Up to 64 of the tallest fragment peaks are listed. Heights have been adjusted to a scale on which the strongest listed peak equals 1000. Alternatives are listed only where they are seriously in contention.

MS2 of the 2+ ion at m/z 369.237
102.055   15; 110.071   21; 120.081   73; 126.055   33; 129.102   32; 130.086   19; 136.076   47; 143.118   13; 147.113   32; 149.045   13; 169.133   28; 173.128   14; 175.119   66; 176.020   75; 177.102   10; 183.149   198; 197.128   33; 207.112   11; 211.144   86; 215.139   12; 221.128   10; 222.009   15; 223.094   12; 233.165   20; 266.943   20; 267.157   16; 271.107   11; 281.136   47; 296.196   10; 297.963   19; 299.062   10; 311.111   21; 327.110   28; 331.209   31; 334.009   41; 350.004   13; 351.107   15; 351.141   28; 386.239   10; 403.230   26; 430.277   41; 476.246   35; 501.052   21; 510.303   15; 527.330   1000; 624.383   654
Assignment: LPPVVGR
Estimated probability: 85%
Other candidates: something unlisted (confidence 15%)
Modifications: none; Calculated mass: 736.4596 Da; Share of listed intensity explained: 72%; Bonds covered: 5 of 6; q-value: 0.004; Observed mass: 736.459 Da
Fragment matches: 169.133 internal PV-CO; 175.119 y(1); 183.149 a(2); 197.128 internal PV; 211.144 b(2); 296.196 internal PVV; 331.209 y(3); 430.277 y(4); 510.303 y(5)-NH3; 527.330 y(5); 624.383 y(6)

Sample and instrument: Sample organism: Nicotiana benthamiana. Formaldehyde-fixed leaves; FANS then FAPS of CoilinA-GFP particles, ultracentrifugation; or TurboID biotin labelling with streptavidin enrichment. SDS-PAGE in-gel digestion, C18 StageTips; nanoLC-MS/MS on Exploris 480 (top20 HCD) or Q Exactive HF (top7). The peptides come from proteins digested with trypsin. Note that fragments of known charge are reported as if singly charged.